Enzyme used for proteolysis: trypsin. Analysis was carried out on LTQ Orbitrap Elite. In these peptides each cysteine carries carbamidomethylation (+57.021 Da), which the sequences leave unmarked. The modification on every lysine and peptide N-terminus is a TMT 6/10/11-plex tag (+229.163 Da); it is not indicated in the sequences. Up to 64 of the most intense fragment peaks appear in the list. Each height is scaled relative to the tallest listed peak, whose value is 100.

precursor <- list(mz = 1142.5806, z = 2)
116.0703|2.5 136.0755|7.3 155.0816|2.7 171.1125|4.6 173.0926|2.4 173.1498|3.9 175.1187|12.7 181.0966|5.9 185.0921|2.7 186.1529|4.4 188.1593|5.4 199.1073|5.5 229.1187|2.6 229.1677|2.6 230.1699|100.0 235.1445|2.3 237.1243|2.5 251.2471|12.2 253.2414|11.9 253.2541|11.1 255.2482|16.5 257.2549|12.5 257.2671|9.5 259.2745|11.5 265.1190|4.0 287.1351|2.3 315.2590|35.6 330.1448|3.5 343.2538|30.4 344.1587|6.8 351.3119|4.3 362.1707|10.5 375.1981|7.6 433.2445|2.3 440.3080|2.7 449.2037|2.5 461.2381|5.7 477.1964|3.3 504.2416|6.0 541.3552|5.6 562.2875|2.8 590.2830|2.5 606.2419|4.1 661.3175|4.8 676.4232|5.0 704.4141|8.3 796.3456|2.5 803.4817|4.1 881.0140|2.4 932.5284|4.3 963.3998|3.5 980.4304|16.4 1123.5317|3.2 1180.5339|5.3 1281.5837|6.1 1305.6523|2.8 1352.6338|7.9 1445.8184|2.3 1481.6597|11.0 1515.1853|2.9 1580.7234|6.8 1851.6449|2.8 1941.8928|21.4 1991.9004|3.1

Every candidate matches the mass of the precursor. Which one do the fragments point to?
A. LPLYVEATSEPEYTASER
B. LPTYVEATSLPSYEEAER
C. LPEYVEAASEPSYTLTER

Answer: B, LPTYVEATSLPSYEEAER. Counting the matched b and y ions gives 4 for A, 17 for B and 4 for C.

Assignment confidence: very high
Fragment assignments: 230.1699: tag ion | 315.2590: a1 | 343.2538: b1 | 1941.8928: y17 | 980.4304: y8 | 175.1187: y1 | 1481.6597: y13 | 362.1707: internal-PTY | 704.4141: b4 | 1352.6338: y12 | 375.1981: y3 | 136.0755: immonium Y | 1580.7234: y14 | 344.1587: internal-PTY-H2O | 1281.5837: y11 | 504.2416: y4 | 461.2381: internal-PTYV | 541.3552: b3 | 1180.5339: y10 | 676.4232: a4 | 661.3175: internal-PTYVEA | 932.5284: b6 | 606.2419: internal-PSYEE | 803.4817: b5 | 963.3998: y8-NH3 | 477.1964: internal-PSYE | 440.3080: b2 | 590.2830: internal-PTYVE | 796.3456: y6 | 287.1351: y2-NH3